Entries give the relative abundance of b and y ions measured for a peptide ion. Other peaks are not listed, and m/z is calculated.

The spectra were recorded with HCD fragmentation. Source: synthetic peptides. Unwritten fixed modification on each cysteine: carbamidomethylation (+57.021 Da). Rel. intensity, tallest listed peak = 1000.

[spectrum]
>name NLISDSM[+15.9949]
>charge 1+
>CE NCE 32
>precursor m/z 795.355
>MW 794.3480
166.053	370 y1
228.134	1000 b2
253.085	550 y2
341.218	180 b3
368.112	120 y3
428.250	120 b4
455.144	190 y4
568.228	90 y5

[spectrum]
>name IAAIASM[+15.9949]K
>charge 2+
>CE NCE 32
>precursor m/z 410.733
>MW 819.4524
147.113	80 y1
185.128	1000 b2
256.166	390 b3
283.154	30 y5^2
294.148	210 y2
381.180	340 y3
452.217	510 y4
565.301	230 y5
636.339	510 y6
707.376	440 y7

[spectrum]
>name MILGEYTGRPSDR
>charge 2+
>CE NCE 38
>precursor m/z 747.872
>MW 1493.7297
175.119	1000 y1
245.132	661 b2
290.146	48 y2
358.216	48 b3
394.704	32 y7^2
415.237	65 b4
474.231	468 y4
476.236	242 y8^2
540.757	32 y9^2
569.268	129 y10^2
625.810	306 y11^2
682.352	81 y12^2
687.353	48 y6
1021.514	97 b9
1137.528	48 y10
1320.625	274 b12

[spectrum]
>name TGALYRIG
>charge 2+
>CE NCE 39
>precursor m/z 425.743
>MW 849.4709
159.076	780 b2
189.123	30 y2
230.114	290 b3
311.190	20 y5^2
345.224	150 y3
508.288	1000 y4
621.372	780 y5
692.409	570 y6
749.430	720 y7

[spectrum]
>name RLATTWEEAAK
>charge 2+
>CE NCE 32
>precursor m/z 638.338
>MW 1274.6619
147.113	1000 y1
218.150	870 y2
270.192	40 b2
289.187	620 y3
341.230	70 b3
365.206	130 b6^2
418.230	330 y4
429.727	290 b7^2
442.277	100 b4
494.248	350 b8^2
529.767	120 b9^2
543.325	320 b5
547.272	100 y5
565.285	20 b10^2
729.404	580 b6
733.352	50 y6
834.399	30 y7
858.447	800 b7
935.447	30 y8
987.489	980 b8
1006.484	50 y9
1058.526	660 b9
1119.568	60 y10
1129.564	650 b10

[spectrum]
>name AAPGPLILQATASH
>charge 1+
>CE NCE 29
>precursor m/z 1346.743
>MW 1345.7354
156.077	30 y1
486.231	90 y5
507.293	60 b6
614.289	150 y6
620.377	140 b7
727.373	330 y7
733.461	130 b8
840.457	110 y8
861.519	210 b9
932.556	210 b10
1033.604	160 b11
1050.594	110 y10
1104.641	130 b12
1107.616	50 y11
1191.673	240 b13
1204.668	1000 y12

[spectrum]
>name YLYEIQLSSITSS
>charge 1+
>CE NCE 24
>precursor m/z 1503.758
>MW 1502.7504
569.261	125 b4
682.345	312 b5
694.362	83 y7
810.403	500 b6
822.420	396 y8
923.487	1000 b7
935.504	125 y9
1010.519	812 b8
1097.551	500 b9
1210.635	479 b10
1227.610	83 y11
1311.683	604 b11
1398.715	125 b12

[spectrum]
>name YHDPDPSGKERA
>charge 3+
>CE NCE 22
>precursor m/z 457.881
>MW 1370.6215
301.130	130 b2
372.704	1000 y7^2
416.156	90 b3
478.743	130 y9^2
536.257	180 y10^2
560.315	30 y5
628.236	300 b5
647.347	20 y6
744.400	10 y7

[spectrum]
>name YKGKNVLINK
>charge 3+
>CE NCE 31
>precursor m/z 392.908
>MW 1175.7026
147.113	800 y1
244.166	40 y4^2
261.156	1000 y2
292.166	200 b2
296.166	100 b5^2
345.700	160 b6^2
349.187	60 b3
374.240	840 y3
402.242	100 b7^2
414.769	40 y7^2
443.279	420 y8^2
477.282	140 b4
487.324	700 y4
507.327	500 y9^2
586.392	220 y5
591.325	120 b5
690.393	160 b6
700.435	260 y6
803.477	120 b7
885.552	80 y8